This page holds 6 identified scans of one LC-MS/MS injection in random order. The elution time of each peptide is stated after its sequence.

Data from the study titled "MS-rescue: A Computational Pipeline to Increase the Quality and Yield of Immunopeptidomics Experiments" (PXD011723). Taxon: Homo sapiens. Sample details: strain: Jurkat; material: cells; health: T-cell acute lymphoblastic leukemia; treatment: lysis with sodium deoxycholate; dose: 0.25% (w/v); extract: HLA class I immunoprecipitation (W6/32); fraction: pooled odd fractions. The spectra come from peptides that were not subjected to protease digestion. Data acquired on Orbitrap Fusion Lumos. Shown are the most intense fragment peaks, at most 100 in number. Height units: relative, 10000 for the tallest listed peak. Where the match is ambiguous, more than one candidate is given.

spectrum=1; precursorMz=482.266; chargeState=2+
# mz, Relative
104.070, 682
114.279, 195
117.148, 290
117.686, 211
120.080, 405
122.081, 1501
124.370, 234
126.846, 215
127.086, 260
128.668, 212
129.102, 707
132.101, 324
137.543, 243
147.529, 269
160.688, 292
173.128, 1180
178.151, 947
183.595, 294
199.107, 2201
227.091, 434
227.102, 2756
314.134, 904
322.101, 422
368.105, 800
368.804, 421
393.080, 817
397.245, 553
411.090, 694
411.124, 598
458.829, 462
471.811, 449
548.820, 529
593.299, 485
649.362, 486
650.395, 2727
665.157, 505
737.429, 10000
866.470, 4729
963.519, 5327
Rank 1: PESPRPPAL
Estimated confidence: 0.98
Other possibilities: none found
Identified fragments: 737.429 y7; 963.519 precursor; 866.470 y8; 227.102 b2; 650.395 y6; 199.107 a2; 314.134 b3; 397.245 y4; 132.101 y1
tR = 45.5 min

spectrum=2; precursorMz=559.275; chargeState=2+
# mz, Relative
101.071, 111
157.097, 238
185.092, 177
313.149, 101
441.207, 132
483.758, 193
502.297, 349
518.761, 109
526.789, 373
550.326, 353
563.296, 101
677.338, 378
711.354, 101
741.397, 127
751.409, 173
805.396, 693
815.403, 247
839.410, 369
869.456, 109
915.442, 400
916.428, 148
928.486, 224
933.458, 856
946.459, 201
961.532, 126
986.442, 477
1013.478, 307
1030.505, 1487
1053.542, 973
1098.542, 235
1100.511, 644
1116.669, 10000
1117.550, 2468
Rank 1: SPQQNRQM[+15.9949]L
Estimated confidence: 0.99
Other possibilities: none found
Identified fragments: 1030.505 y8; 933.458 y7; 805.396 y6; 986.442 b8; 677.338 y5; 839.410 b7; 1013.478 y8-17; 157.097 a2; 185.092 b2; 916.428 y7-17; 441.207 b4; 741.397 y6-64; 101.071 Imm-Q; 869.456 y7-64; 711.354 b6; 313.149 b3; 563.296 y4
tR = 26.7 min

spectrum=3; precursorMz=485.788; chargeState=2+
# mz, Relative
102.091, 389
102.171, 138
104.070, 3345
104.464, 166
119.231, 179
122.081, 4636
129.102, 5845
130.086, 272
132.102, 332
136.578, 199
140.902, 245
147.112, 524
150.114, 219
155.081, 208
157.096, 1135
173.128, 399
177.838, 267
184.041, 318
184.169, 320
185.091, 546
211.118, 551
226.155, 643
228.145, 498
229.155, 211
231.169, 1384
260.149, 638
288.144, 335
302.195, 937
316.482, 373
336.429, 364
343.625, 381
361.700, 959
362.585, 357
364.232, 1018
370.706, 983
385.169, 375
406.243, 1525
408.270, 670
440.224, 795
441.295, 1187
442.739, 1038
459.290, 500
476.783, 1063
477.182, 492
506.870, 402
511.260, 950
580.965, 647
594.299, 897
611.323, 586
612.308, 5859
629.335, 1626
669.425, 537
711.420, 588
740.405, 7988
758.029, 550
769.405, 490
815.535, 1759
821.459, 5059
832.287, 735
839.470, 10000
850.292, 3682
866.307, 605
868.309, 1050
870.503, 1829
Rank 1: ARPDATKVL
Estimated confidence: 0.99
Other possibilities: none found
Identified fragments: 839.470 b8; 740.405 b7; 612.308 b6; 821.459 b8-18; 231.169 y2; 476.783 precursor-18^2+; 370.706 b7^2+; 361.700 b7-18^2+; 511.260 b5; 594.299 b6-18; 440.224 b4; 211.118 b2-17; 228.145 b2; 385.169 internal-PDAT; 132.102 y1
tR = 34.3 min

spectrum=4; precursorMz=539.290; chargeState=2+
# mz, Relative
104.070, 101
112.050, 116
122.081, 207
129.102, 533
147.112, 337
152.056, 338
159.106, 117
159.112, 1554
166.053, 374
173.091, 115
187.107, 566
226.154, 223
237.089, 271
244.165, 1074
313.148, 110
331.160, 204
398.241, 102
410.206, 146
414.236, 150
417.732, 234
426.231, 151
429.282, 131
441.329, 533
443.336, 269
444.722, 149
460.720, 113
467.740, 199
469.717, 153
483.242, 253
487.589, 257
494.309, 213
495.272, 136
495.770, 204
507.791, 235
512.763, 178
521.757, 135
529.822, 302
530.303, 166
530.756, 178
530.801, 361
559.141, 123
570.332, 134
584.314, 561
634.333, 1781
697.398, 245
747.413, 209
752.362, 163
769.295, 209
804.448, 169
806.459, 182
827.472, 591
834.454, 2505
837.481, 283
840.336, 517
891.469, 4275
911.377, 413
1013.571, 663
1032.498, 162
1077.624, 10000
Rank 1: SVGSIPRSM[+15.9949]K
Estimated confidence: 0.99
Other possibilities: none found
Identified fragments: 891.469 y8; 834.454 y7; 634.333 y5; 159.112 a2; 827.472 y8-64; 187.107 b2; 129.102 y1-18; 147.112 y1; 697.398 b7; 417.732 y7^2+; 747.413 y6; 331.160 b4; 495.770 y9^2+; 426.231 b5-18; 570.332 y5-64; 313.148 b4-18
tR = 26.2 min

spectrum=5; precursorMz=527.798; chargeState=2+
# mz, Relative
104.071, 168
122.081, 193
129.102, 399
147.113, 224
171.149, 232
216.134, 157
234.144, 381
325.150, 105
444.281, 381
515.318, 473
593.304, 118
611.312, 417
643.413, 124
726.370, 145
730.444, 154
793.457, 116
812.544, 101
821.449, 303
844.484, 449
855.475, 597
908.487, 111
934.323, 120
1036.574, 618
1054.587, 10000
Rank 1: [-17.0265]-QVNSKAPLSK
Estimated confidence: 0.99
Other possibilities: none found
Identified fragments: 1054.587 precursor; 515.318 y5; 844.484 y8; 611.312 b6; 129.102 y1-18; 234.144 y2; 444.281 y4; 821.449 b8; 147.113 y1; 216.134 y2-18; 730.444 y7; 643.413 y6; 593.304 b6-18; 793.457 a8; 908.487 b9; 325.150 b3
tR = 33.9 min

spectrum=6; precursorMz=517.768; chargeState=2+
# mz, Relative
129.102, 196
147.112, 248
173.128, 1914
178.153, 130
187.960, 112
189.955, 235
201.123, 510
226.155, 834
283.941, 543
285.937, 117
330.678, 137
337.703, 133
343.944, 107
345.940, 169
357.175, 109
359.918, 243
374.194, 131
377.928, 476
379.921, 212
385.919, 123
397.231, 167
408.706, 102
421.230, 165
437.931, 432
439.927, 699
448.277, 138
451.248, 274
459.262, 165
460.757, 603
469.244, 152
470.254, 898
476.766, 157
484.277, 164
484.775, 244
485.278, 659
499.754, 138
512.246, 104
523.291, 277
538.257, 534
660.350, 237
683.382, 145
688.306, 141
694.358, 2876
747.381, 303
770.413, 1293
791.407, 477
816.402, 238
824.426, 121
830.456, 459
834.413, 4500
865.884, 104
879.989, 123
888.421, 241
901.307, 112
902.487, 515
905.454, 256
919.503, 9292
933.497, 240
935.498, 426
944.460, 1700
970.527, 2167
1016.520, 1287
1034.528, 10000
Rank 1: SISSHTM[+15.9949]KK
Estimated confidence: 0.99
Other possibilities: none found
Identified fragments: 1034.528 precursor; 834.413 y7; 173.128 a2; 770.413 y7-64; 201.123 b2; 747.381 y6; 523.291 y4; 147.112 y1; 888.421 b8; 816.402 y7-18; 660.350 y5; 129.102 y1-18; 683.382 y6-64; 330.678 y5^2+; 374.194 y6^2+; 824.426 b8-64; 357.175 b4-18; 512.246 b5; 408.706 y7-18^2+
tR = 20.2 min